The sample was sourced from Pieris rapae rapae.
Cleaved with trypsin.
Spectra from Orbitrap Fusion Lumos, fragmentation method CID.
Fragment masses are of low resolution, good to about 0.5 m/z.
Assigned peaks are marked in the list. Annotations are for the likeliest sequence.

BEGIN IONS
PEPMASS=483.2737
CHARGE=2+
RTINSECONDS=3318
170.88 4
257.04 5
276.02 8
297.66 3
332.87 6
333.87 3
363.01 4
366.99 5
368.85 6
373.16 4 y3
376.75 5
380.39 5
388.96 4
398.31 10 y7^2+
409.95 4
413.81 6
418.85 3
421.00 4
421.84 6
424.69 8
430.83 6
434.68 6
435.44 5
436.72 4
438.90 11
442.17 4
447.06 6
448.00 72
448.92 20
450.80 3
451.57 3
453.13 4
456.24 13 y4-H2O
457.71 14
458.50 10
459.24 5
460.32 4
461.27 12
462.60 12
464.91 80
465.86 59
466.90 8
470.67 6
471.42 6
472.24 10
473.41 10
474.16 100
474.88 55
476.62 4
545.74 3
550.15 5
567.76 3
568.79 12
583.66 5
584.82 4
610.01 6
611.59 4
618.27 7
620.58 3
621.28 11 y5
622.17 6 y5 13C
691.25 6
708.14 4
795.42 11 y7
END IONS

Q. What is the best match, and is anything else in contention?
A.
* LGSSFTVVR, probable